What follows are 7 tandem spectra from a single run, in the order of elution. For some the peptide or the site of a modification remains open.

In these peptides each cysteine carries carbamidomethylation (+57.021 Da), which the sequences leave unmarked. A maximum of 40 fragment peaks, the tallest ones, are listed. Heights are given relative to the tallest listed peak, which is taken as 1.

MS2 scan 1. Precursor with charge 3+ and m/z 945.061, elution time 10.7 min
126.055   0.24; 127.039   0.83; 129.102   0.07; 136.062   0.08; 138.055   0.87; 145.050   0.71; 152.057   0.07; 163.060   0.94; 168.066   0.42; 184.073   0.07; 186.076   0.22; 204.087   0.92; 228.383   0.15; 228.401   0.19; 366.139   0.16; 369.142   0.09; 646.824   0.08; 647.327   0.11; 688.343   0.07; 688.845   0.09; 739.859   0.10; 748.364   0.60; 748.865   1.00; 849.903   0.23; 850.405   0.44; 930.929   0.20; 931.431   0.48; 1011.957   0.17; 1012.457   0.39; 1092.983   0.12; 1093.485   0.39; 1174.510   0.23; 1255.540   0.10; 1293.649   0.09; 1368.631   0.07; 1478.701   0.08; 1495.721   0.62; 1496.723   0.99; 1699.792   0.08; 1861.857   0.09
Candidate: unknown

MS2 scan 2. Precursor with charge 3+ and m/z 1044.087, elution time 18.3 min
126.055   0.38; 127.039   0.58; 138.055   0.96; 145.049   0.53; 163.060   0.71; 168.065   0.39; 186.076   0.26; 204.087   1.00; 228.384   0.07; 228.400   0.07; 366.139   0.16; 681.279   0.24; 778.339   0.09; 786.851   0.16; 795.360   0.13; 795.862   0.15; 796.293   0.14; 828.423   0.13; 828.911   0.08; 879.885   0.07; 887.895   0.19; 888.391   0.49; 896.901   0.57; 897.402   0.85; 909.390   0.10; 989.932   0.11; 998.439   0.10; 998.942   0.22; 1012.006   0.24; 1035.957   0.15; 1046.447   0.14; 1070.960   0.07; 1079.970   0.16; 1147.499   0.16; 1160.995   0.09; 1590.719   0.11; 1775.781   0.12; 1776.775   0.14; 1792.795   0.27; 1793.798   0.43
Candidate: QTN(HexNAc2Hex7)VTHIDGMSCAR (strong)
Calculated monoisotopic mass: 3129.2371 Da | Bonds covered: 4 of 13 | Residues the ladder does not order: Q1-V4, I7-D8, G9-R14
What each peak is: 138.055 is HexNAc fragment, 168.065 is HexNAc-2H2O, 186.076 is HexNAc-H2O, 204.087 is HexNAc, 366.139 is HexHexNAc, 681.279 is y6, 795.360 is Y0++, 795.862 is Y0++ iso1, 896.901 is Y1++, 897.402 is Y1++ iso1, 909.390 is y8, 998.439 is Y2++, 998.942 is Y2++ iso1, 1046.447 is y9, 1147.499 is y10, 1792.795 is Y1, 1793.798 is Y1 iso1

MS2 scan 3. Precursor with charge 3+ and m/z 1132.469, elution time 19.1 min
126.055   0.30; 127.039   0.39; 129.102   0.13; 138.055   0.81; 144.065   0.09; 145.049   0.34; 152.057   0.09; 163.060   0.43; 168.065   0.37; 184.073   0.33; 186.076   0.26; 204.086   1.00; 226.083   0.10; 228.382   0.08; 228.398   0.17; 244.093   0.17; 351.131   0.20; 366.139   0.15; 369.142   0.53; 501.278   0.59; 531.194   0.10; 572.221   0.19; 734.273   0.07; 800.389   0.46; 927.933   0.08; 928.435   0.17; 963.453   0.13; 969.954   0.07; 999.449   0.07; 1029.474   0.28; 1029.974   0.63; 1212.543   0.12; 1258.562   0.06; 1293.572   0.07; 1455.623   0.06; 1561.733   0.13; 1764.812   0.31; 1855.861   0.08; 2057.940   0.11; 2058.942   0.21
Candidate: YGKDN(HexNAc2Hex7)NSLYPSDPQTR (strong)
Calculated monoisotopic mass: 3394.3829 Da | Bonds covered: 3 of 15 | Residues the ladder does not order: Y1-L8, P10-D12, P13-R16
What each peak is: 138.055 is HexNAc fragment, 144.065 is HexNAc fragment, 168.065 is HexNAc-2H2O, 186.076 is HexNAc-H2O, 204.086 is HexNAc, 366.139 is HexHexNAc, 501.278 is y4, 800.389 is y7, 927.933 is Y0++, 928.435 is Y0++ iso1, 963.453 is y8, 1029.474 is Y1++, 1029.974 is Y1++ iso1, 2057.940 is Y1, 2058.942 is Y1 iso1

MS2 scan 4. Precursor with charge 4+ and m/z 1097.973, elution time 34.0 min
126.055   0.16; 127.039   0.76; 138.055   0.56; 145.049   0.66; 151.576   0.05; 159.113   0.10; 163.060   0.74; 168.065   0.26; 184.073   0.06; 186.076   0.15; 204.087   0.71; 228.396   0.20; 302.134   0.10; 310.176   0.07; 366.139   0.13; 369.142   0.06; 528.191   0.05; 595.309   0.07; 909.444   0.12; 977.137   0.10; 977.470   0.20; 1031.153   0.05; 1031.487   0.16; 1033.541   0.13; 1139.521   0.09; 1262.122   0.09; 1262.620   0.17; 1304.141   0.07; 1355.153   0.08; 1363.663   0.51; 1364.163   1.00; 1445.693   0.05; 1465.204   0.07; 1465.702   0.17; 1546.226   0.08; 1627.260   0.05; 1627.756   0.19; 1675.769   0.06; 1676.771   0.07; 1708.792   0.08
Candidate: unidentified

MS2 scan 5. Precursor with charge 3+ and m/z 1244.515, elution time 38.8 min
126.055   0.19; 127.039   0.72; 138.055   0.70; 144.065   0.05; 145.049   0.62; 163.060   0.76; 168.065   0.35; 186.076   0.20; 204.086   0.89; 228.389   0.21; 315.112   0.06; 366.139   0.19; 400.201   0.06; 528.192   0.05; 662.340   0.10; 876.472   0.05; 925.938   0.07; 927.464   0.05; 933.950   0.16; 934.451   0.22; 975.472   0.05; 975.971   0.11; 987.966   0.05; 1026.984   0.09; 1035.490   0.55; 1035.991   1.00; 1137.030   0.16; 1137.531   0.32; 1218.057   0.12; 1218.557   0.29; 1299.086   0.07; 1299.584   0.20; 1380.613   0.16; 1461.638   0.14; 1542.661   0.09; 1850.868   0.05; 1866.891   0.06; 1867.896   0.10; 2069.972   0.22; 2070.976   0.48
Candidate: no reliable match

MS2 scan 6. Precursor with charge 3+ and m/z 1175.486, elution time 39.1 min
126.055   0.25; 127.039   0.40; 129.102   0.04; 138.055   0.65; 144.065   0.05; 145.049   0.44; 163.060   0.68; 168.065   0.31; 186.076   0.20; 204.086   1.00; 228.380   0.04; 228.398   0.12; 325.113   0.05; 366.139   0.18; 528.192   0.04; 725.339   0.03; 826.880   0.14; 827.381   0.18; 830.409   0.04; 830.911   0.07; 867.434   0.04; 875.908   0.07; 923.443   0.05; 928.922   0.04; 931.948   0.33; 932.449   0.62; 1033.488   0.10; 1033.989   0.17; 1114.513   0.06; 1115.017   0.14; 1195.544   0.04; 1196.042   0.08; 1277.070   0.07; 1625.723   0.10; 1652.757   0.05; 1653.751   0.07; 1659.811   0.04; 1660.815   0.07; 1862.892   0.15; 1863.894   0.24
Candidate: unknown

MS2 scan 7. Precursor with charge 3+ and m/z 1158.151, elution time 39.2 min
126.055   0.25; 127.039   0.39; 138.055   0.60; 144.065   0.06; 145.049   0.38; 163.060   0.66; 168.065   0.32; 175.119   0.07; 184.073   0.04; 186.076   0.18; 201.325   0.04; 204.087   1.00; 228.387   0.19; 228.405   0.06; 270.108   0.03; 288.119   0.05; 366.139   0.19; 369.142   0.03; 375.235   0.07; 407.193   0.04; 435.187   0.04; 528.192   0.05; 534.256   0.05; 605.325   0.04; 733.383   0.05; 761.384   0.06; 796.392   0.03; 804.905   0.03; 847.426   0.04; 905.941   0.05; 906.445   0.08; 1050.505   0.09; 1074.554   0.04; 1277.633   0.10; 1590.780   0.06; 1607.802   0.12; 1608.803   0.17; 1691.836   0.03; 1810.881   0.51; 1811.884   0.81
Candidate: ATDFVNIN(HexNAc2Hex9)QTESIR (strong)
Calculated monoisotopic mass: 3471.4293 Da | Bonds covered: 8 of 13 | Residues the ladder does not order: A1-D3, N6-I7, T10-E11, S12-I13
What each peak is: 138.055 is HexNAc fragment, 144.065 is HexNAc fragment, 168.065 is HexNAc-2H2O, 175.119 is y1, 186.076 is HexNAc-H2O, 204.087 is HexNAc, 270.108 is b3-H2O, 288.119 is b3, 366.139 is HexHexNAc, 375.235 is y3, 407.193 is a4, 435.187 is b4, 528.192 is Hex2HexNAc, 534.256 is b5, 605.325 is y5, 733.383 is y6, 761.384 is b7, 847.426 is y7, 905.941 is Y1++, 906.445 is Y1++ iso1, 1074.554 is y9, 1607.802 is Y0, 1608.803 is Y0 iso1, 1810.881 is Y1, 1811.884 is Y1 iso1

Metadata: Species listed for the study: Spodoptera frugiperda and Trichoplusia ni. Qualitative glycoproteomic survey of the native N-glycoproteome of insect cell lines used for recombinant protein production, looking for non-human glycan features such as phosphorylcholine and glucuronic acid. Whole-cell tryptic digests were enriched for glycopeptides by ion-pairing HILIC, and individual fractions were analysed by LC-MS/MS. These runs are fractions of a single pooled Sf9 sample. Recorded for this sample: strain: Sf9; material: whole cell lysate; medium: IPL-41 medium without additives; time: 4 days; extract: tryptic glycopeptides, IP-HILIC enriched; fraction: IP-HILIC fraction 37. Protease used: trypsin. The mass spectrometer used for acquisition was Orbitrap Exploris 480.